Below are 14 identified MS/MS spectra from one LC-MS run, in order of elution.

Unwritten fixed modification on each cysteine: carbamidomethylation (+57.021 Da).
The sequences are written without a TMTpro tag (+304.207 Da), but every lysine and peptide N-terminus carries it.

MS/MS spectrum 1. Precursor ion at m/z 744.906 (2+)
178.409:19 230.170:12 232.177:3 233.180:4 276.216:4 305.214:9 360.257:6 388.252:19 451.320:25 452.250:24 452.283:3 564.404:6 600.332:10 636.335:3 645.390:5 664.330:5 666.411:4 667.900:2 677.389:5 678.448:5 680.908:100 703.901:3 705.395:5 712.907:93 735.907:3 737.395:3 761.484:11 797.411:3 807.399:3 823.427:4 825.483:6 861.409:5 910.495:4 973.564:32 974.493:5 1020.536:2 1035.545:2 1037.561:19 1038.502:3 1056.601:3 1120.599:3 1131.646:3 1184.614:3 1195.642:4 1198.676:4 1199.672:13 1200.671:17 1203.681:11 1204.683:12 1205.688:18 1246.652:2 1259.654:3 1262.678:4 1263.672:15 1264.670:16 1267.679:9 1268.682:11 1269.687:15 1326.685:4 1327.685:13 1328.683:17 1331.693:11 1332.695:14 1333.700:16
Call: M(ox)PDM(ox)NIK
Posterior probability: 0.90
Chemical formula: C51[13C]14H111N11[15N]4O19S2
Calculated monoisotopic mass: 1487.7973 Da
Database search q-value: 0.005
Protein match: Neuroblast differentiation-associated protein AHNAK (AHNAK, Q09666)
Observed mass: 1487.797 Da
Fragment assignments: {"tag ion": 305.214, "y1": 451.320, "b1": 452.250, "y2": 564.404, "b3-CH4SO": 600.332, "a3": 636.335, "b3": 664.330, "y3": 678.448, "precursor-CH4SO++": 712.907, "precursor-H2O++": 735.907, "y4-CH4SO": 761.484, "y4": 825.483, "b5-CH4SO": 861.409, "y6-CH4SO": 973.564, "b6-CH4SO": 974.493, "y6-NH3": 1020.536, "y6": 1037.561, "b6": 1038.502}

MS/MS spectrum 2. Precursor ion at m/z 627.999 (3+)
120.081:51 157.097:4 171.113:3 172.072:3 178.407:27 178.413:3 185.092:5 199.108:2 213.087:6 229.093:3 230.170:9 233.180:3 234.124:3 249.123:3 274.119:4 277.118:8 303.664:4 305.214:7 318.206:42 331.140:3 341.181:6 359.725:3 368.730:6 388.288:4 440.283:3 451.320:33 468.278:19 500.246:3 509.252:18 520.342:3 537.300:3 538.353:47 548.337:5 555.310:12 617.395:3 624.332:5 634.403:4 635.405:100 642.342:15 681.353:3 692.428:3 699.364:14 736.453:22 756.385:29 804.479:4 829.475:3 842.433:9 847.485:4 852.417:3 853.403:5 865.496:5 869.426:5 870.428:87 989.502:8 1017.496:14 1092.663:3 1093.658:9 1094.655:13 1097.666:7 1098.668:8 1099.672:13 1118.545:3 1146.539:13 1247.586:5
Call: YSSGGNFETPSK
Posterior probability: 0.99
Chemical formula: C71[13C]14H130N16[15N]4O27
Calculated monoisotopic mass: 1880.9765 Da
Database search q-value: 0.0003
Protein match: Occludin (OCLN, Q16625)
Observed mass: 1880.975 Da
Fragment assignments: {"imm F": 120.081, "int(PS-CO)": 157.097, "int(TP-CO)": 171.113, "int(GN)": 172.072, "int(PS)": 185.092, "int(TP)": 199.108, "int(GGN)": 229.093, "int(FE-CO)": 249.123, "int(FE)": 277.118, "tag ion": 305.214, "y3++": 318.206, "y4-H2O++": 359.725, "y4++": 368.730, "a1": 440.283, "y1": 451.320, "b1": 468.278, "y2-H2O": 520.342, "b2-H2O": 537.300, "y2": 538.353, "b2": 555.310, "y3-H2O": 617.395, "b3-H2O": 624.332, "y3": 635.405, "b3": 642.342, "b4-H2O": 681.353, "b4": 699.364, "y4": 736.453, "b5": 756.385, "a6": 842.433, "y5-H2O": 847.485, "b6-H2O": 852.417, "b6-NH3": 853.403, "y5": 865.496, "b6": 870.428, "a7": 989.502, "b7": 1017.496, "a8": 1118.545, "b8": 1146.539, "b9": 1247.586}

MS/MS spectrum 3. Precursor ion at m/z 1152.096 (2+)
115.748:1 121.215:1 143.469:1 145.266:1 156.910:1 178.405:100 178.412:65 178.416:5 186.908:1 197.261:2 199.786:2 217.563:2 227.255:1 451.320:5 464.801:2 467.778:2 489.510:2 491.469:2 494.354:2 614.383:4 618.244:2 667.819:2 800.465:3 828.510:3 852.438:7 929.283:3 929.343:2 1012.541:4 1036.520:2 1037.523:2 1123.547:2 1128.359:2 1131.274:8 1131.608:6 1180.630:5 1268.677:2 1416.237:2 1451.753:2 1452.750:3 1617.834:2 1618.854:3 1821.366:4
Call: ATSSSNPSSPAPDWYK
Posterior probability: 0.90
Chemical formula: C90[13C]14H157N21[15N]4O33
Calculated monoisotopic mass: 2302.1727 Da
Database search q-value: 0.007
Protein match: Transcriptional regulator ATRX (ATRX, P46100)
Observed mass: 2302.177 Da
Fragment assignments: {"y1": 451.320, "y2": 614.383, "y3": 800.465, "b6": 852.438, "y5": 1012.541, "b8": 1036.520, "b8 isotope": 1037.523, "b9": 1123.547, "y7": 1180.630, "y10": 1451.753, "y10 isotope": 1452.750}

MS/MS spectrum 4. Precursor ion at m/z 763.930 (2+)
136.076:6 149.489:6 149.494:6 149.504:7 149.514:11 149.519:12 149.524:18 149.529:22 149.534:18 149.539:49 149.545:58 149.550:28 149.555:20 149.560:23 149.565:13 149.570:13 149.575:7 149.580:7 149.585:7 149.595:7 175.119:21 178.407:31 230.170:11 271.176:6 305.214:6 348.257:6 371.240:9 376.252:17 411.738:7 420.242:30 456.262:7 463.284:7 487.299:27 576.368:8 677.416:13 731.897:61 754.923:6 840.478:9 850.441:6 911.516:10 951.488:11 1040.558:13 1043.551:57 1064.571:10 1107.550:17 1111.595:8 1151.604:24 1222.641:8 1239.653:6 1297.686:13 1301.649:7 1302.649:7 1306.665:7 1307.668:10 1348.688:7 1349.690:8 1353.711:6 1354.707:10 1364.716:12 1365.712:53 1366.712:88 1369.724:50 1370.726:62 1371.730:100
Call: ASLTYAEAQLR
Posterior probability: 0.99
Chemical formula: C61[13C]7H112N16[15N]2O21
Calculated monoisotopic mass: 1525.8425 Da
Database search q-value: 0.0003
Protein match: Exosome complex exonuclease RRP44 (DIS3, Q9Y2L1)
Observed mass: 1525.845 Da
Fragment assignments: {"imm Y": 136.076, "y1": 175.119, "y2-NH3": 271.176, "tag ion": 305.214, "a1": 348.257, "b1": 376.252, "b2": 463.284, "y4": 487.299, "b3": 576.368, "b4": 677.416, "precursor-H2O++": 754.923, "b5": 840.478, "y7": 850.441, "b6": 911.516, "y8": 951.488, "b7": 1040.558, "y9": 1064.571, "b8": 1111.595, "y10": 1151.604, "b9": 1239.653}

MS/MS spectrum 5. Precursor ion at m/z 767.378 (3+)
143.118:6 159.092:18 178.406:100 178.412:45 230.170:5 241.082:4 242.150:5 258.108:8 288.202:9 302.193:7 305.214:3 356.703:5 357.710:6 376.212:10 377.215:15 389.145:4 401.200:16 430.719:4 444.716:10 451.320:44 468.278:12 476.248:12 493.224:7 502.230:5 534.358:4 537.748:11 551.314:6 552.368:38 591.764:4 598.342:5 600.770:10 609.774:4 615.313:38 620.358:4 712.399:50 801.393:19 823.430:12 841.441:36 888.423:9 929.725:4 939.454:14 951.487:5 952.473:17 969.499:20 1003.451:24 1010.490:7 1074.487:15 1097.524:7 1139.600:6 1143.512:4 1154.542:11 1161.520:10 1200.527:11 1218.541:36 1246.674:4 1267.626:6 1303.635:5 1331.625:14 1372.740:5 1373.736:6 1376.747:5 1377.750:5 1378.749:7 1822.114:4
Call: YM(ox)WSDASGLQECTK
Posterior probability: 0.99
Chemical formula: C87[13C]14H156N20[15N]4O32S2
Calculated monoisotopic mass: 2299.1110 Da
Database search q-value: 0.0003
Protein match: Tectonin beta-propeller repeat-containing protein 1 (TECPR1, Q7Z6L1)
Observed mass: 2299.112 Da
Fragment assignments: {"imm W": 159.092, "int(LQ)": 242.150, "int(QE)": 258.108, "tag ion": 305.214, "y3++": 356.703, "int(WSD)": 389.145, "y1": 451.320, "b1": 468.278, "y5-H2O++": 476.248, "y2-H2O": 534.358, "b2-CH4SO": 551.314, "y2": 552.368, "b2": 615.313, "y3": 712.399, "b3": 801.393, "y4-H2O": 823.430, "y4": 841.441, "b4": 888.423, "b5-CH4SO": 939.454, "y5-H2O": 951.487, "y5-NH3": 952.473, "y5": 969.499, "b5": 1003.451, "b6-CH4SO": 1010.490, "b6": 1074.487, "b7-CH4SO": 1097.524, "y7": 1139.600, "b7-H2O": 1143.512, "b8-CH4SO": 1154.542, "b7": 1161.520, "b8-H2O": 1200.527, "b8": 1218.541, "b9-CH4SO": 1267.626, "a9": 1303.635, "b9": 1331.625}

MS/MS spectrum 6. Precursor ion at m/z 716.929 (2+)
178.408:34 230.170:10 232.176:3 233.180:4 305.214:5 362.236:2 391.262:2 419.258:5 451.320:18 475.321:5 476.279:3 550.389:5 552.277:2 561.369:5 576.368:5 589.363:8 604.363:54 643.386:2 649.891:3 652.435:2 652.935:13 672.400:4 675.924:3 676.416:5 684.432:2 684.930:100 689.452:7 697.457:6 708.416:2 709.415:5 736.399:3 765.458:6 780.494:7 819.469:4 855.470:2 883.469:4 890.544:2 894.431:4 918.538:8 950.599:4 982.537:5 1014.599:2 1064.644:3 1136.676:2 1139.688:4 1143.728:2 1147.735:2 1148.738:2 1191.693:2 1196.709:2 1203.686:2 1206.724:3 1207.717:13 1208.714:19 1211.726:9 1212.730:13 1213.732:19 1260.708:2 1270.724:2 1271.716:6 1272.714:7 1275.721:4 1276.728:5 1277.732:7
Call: NGLM(ox)FVK
Posterior probability: 0.90
Chemical formula: C53[13C]14H111N11[15N]4O16S
Calculated monoisotopic mass: 1431.8405 Da
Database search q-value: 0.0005
Protein match: Ribonuclease H2 subunit B (RNASEH2B, Q5TBB1)
Observed mass: 1431.843 Da
Fragment assignments: {"tag ion": 305.214, "a1": 391.262, "b1": 419.258, "y1": 451.320, "b2": 476.279, "y2": 550.389, "a3": 561.369, "b3": 589.363, "b4-CH4SO": 672.400, "precursor-CH4SO++": 684.930, "y3": 697.457, "precursor-NH3++": 708.416, "b4": 736.399, "y4-CH4SO": 780.494, "b5-CH4SO": 819.469, "a5": 855.470, "b5": 883.469, "b6-CH4SO": 918.538, "y6-CH4SO": 950.599, "b6": 982.537, "y6": 1014.599}

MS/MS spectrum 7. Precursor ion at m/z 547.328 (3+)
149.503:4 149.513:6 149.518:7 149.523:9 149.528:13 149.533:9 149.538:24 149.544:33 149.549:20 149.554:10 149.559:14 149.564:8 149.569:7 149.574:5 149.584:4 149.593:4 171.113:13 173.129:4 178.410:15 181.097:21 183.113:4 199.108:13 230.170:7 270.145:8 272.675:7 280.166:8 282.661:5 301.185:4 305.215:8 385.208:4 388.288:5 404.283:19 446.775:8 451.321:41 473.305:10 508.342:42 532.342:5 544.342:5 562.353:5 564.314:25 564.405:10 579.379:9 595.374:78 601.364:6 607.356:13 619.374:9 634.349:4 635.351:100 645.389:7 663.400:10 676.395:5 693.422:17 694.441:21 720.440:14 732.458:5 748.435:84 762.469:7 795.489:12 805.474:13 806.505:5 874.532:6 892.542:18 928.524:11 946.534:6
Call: VCALPTVSGK
Posterior probability: 0.99
Chemical formula: C60[13C]14H128N14[15N]4O20S
Calculated monoisotopic mass: 1638.9624 Da
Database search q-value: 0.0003
Protein match: M-phase inducer phosphatase 3 (CDC25C, P30307)
Observed mass: 1638.962 Da
Fragment assignments: {"int(PT-CO)": 171.113, "int(PT-H2O)": 181.097, "int(PT)": 199.108, "tag ion": 305.215, "int(PTVS)": 385.208, "b1": 404.283, "y6++": 446.775, "y1": 451.321, "y2": 508.342, "b2": 564.314, "y3": 595.374, "a3": 607.356, "b3": 635.351, "y4": 694.441, "a4": 720.440, "b4": 748.435, "y5": 795.489, "y6-H2O": 874.532, "y6": 892.542, "b6-H2O": 928.524, "b6": 946.534}

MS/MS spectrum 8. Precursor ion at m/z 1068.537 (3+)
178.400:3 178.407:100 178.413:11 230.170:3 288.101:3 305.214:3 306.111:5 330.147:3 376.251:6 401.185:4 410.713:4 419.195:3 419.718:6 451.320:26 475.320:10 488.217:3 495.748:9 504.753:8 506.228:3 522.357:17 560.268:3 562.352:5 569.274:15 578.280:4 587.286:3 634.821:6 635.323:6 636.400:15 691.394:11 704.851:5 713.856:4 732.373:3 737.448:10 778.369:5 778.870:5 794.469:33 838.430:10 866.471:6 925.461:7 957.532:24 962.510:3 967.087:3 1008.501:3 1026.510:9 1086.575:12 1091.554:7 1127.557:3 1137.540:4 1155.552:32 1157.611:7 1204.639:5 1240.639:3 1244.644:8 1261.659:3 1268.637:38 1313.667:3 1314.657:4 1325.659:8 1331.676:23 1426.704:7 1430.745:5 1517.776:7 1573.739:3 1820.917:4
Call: AVSEM(ox)STEIGTM(ox)ISVSSAEYGTNAK
Posterior probability: 0.99
Chemical formula: C122[13C]14H225N29[15N]4O50S2
Calculated monoisotopic mass: 3202.5871 Da
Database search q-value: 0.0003
Protein match: Protein PRRC2C (PRRC2C, Q9Y520)
Observed mass: 3202.589 Da
Fragment assignments: {"int(GTM(ox)-H2O)": 288.101, "tag ion": 305.214, "int(GTM(ox))": 306.111, "b1": 376.251, "int(IGTM(ox))": 419.195, "y1": 451.320, "b2": 475.320, "y2": 522.357, "b3": 562.352, "y3": 636.400, "b4": 691.394, "y4": 737.448, "y5": 794.469, "b5": 838.430, "b6": 925.461, "y6": 957.532, "b7-CH4SO": 962.510, "b7-H2O": 1008.501, "b7": 1026.510, "y7": 1086.575, "b8-CH4SO": 1091.554, "a8": 1127.557, "b8-H2O": 1137.540, "b8": 1155.552, "y8": 1157.611, "b9-CH4SO": 1204.639, "a9": 1240.639, "y9": 1244.644, "b10-CH4SO": 1261.659, "b9": 1268.637, "y10-H2O": 1313.667, "y10-NH3": 1314.657, "b10": 1325.659, "y10": 1331.676, "b11": 1426.704, "y11": 1430.745, "y12": 1517.776, "b12": 1573.739}

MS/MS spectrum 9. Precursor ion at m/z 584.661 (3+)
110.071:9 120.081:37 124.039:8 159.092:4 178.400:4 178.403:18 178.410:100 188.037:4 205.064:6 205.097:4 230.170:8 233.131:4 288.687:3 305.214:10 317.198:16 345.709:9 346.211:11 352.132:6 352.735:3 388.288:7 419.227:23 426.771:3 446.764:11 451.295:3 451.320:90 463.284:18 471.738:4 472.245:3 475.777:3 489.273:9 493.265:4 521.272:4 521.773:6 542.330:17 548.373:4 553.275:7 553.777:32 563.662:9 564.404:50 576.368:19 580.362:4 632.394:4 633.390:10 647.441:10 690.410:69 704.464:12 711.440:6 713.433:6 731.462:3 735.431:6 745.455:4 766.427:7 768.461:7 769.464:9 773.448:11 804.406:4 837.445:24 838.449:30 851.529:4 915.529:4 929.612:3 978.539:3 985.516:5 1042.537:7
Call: GTLGGM(ox)FGM(ox)LK
Posterior probability: 0.99
Chemical formula: C65[13C]14H132N14[15N]4O21S2
Calculated monoisotopic mass: 1750.9607 Da
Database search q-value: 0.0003
Protein match: Signal recognition particle receptor subunit alpha (SRPRA, P08240)
Observed mass: 1750.961 Da
Fragment assignments: {"imm F": 120.081, "tag ion": 305.214, "int(GM(ox)F)": 352.132, "y1": 451.320, "b2": 463.284, "a3": 548.373, "y2": 564.404, "b3": 576.368, "b4": 633.390, "y3-CH4SO": 647.441, "b5": 690.410, "y4-CH4SO": 704.464, "y3": 711.440, "y4": 768.461, "b6-CH4SO": 773.448, "b6": 837.445, "y5-CH4SO": 851.529, "y5": 915.529}

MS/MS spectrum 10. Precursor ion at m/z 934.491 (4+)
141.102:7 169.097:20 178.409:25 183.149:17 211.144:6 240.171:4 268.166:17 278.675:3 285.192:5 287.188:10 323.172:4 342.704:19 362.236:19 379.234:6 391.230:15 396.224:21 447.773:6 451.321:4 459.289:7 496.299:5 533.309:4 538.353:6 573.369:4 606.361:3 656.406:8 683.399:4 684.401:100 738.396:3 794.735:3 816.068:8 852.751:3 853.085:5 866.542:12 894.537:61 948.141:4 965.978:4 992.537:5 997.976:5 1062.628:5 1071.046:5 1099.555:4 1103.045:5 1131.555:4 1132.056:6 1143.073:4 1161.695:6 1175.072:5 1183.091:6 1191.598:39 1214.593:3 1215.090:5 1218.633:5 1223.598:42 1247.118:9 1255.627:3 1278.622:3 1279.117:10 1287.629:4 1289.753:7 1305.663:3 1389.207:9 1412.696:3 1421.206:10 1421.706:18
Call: GPPQPLPAVQPSGPINM(ox)EETRPEGSYFSK
Posterior probability: 0.99
Chemical formula: C154[13C]14H262N38[15N]4O51S
Calculated monoisotopic mass: 3733.9271 Da
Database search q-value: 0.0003
Protein match: PALM2-AKAP2 fusion protein (PALM2AKAP2, Q9Y2D5)
Observed mass: 3733.935 Da
Fragment assignments: {"int(PA-CO)": 141.102, "int(PA)": 169.097, "int(PL-CO)": 183.149, "int(PL)": 211.144, "int(PAV)": 268.166, "int(PPQ)": 323.172, "b1": 362.236, "int(PLPA)": 379.234, "int(PAVQ)": 396.224, "y1": 451.321, "b2": 459.289, "int(PPQPL)": 533.309, "y2": 538.353, "int(PLPAVQ)": 606.361, "a4": 656.406, "b4": 684.401, "y10++": 738.396, "y19+++": 816.068, "a6": 866.542, "b6": 894.537, "y14-CH4SO++": 965.978, "y6": 992.537, "y14++": 997.976, "b8": 1062.628, "y16-CH4SO++": 1071.046, "y17-CH4SO++": 1099.555, "y16++": 1103.045, "y17++": 1131.555, "y17++ isotope": 1132.056, "y18-CH4SO++": 1143.073, "b9": 1161.695, "y18++": 1175.072, "y19-CH4SO++": 1191.598, "y19-H2O++": 1214.593, "y19-NH3++": 1215.090, "y8": 1218.633, "y19++": 1223.598, "y20-CH4SO++": 1255.627, "y20-H2O++": 1278.622, "y20-NH3++": 1279.117, "y20++": 1287.629, "b10": 1289.753, "y23-CH4SO++": 1389.207, "y23-NH3++": 1412.696, "y23++": 1421.206, "y23++ isotope": 1421.706}

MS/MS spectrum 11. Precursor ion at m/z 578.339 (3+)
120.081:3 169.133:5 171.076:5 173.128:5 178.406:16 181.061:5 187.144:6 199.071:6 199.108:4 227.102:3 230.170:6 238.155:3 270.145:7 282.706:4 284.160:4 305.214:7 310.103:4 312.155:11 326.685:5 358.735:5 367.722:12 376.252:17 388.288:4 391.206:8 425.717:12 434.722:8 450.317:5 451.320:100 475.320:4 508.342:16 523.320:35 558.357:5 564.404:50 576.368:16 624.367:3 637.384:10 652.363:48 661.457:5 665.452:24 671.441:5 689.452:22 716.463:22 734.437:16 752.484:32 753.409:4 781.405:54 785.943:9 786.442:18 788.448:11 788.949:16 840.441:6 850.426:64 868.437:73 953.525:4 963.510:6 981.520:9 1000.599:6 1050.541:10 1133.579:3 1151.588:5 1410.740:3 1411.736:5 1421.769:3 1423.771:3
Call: AFEESLSTLK
Posterior probability: 0.99
Chemical formula: C66[13C]14H131N13[15N]4O24
Calculated monoisotopic mass: 1731.9904 Da
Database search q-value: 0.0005
Protein match: Endothelin-converting enzyme 1 (ECE1, P42892)
Observed mass: 1731.995 Da
Fragment assignments: {"imm F": 120.081, "y2++": 282.706, "tag ion": 305.214, "b1": 376.252, "y1": 451.320, "b2": 523.320, "y2": 564.404, "a3": 624.367, "b3": 652.363, "y3": 665.452, "y4": 752.484, "a4": 753.409, "b4": 781.405, "a5": 840.441, "b5-H2O": 850.426, "b5": 868.437, "a6": 953.525, "b6-H2O": 963.510, "b6": 981.520, "b7-H2O": 1050.541, "b8-H2O": 1151.588}

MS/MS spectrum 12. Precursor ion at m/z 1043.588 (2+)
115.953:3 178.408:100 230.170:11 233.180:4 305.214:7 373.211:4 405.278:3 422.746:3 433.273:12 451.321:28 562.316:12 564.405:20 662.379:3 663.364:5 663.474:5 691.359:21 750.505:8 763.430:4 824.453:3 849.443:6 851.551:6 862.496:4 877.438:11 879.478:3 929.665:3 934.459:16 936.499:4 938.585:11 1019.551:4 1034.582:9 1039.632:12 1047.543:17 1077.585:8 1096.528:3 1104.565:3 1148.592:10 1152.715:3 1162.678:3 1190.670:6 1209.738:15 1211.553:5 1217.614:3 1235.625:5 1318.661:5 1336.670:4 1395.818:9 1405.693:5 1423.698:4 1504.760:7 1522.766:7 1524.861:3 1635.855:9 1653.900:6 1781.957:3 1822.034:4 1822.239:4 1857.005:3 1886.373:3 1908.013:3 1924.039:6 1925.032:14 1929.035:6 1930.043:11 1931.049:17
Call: QEEWGLTSTSVLK
Posterior probability: 0.99
Chemical formula: C81[13C]14H154N18[15N]4O29
Calculated monoisotopic mass: 2085.1603 Da
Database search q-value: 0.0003
Protein match: R3H and coiled-coil domain-containing protein 1 (R3HCC1, Q9Y3T6)
Observed mass: 2085.161 Da
Fragment assignments: {"tag ion": 305.214, "a1": 405.278, "b1": 433.273, "y1": 451.321, "b2": 562.316, "y2": 564.405, "a3": 663.364, "y3": 663.474, "b3": 691.359, "y4": 750.505, "a4": 849.443, "y5": 851.551, "b4": 877.438, "b5": 934.459, "y6": 938.585, "a6": 1019.551, "precursor-H2O++": 1034.582, "y7": 1039.632, "b6": 1047.543, "b7": 1148.592, "y8": 1152.715, "y9": 1209.738, "b8-H2O": 1217.614, "b8": 1235.625, "b9-H2O": 1318.661, "b9": 1336.670, "y10": 1395.818, "b10-H2O": 1405.693, "b10": 1423.698, "b11-H2O": 1504.760, "b11": 1522.766, "y11": 1524.861, "b12": 1635.855, "y12": 1653.900}

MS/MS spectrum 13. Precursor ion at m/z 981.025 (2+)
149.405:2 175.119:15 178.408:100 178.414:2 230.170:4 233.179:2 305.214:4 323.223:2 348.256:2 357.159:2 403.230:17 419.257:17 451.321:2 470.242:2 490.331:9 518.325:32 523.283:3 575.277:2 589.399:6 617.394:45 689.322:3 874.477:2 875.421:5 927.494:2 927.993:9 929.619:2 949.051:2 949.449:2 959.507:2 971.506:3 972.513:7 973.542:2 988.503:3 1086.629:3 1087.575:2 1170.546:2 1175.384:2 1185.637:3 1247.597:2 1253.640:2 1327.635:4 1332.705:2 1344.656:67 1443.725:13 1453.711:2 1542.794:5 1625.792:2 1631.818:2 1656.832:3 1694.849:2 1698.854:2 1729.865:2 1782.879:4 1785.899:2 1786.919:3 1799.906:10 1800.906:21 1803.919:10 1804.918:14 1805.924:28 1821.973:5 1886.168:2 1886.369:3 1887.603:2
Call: NVVPCVLSVNGDLDR
Posterior probability: 0.99
Chemical formula: C77[13C]7H142N22[15N]2O27S
Calculated monoisotopic mass: 1960.0373 Da
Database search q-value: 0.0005
Protein match: DNA polymerase subunit gamma-2 (POLG2, Q9UHN1)
Observed mass: 1960.035 Da
Fragment assignments: {"y1": 175.119, "tag ion": 305.214, "int(VPC)": 357.159, "y3": 403.230, "b1": 419.257, "int(PCVL)": 470.242, "a2": 490.331, "b2": 518.325, "y5": 575.277, "a3": 589.399, "b3": 617.394, "y6": 689.322, "b5": 874.477, "y8": 875.421, "precursor-NH3++": 972.513, "b6": 973.542, "y9": 988.503, "b7": 1086.629, "y10": 1087.575, "y11": 1247.597, "y12-NH3": 1327.635, "y12": 1344.656, "y13": 1443.725, "y14": 1542.794, "b14": 1786.919}

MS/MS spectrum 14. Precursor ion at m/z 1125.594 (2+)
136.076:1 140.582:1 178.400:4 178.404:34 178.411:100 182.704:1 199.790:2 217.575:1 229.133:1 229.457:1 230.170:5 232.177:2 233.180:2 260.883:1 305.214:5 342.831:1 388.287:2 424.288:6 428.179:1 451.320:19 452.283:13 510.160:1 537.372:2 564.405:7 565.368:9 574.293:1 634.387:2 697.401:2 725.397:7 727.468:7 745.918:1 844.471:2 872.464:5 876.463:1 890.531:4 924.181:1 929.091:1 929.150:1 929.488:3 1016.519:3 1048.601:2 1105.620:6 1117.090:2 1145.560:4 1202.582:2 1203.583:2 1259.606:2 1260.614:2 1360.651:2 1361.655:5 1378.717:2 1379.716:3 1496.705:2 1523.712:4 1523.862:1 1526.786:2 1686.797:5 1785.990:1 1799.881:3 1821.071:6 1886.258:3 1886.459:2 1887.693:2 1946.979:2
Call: FLCFGSEGGTYYIK
Posterior probability: 0.99
Chemical formula: C93[13C]14H158N18[15N]4O28S
Calculated monoisotopic mass: 2249.1688 Da
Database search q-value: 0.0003
Protein match: RNA-binding protein RO60 (RO60, P10155)
Observed mass: 2249.173 Da
Fragment assignments: {"imm Y": 136.076, "tag ion": 305.214, "a1": 424.288, "int(TYY)": 428.179, "y1": 451.320, "b1": 452.283, "a2": 537.372, "y2": 564.405, "b2": 565.368, "a3": 697.401, "b3": 725.397, "y3": 727.468, "a4": 844.471, "b4": 872.464, "y4": 890.531, "b5": 929.488, "b6": 1016.519, "y6": 1048.601, "y7": 1105.620, "b7": 1145.560, "b8": 1202.582, "b8 isotope": 1203.583, "b9": 1259.606, "b9 isotope": 1260.614, "b10": 1360.651, "y10": 1378.717, "y10 isotope": 1379.716, "b11": 1523.712}

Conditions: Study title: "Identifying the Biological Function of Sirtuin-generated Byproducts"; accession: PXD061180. Species of origin: Homo sapiens. Recorded for this sample: strain: HCT116; material: cell lysate; extract: soluble fraction after 48-58 °C heat gradient; multiplexed treatments: water control, O-acetyl-ADP-ribose, ADP-ribose, nicotinamide, NAD, AMP (1 mM each). The proteins underwent trypsin digestion. Fragmentation: HCD; instrument: Orbitrap Fusion Lumos.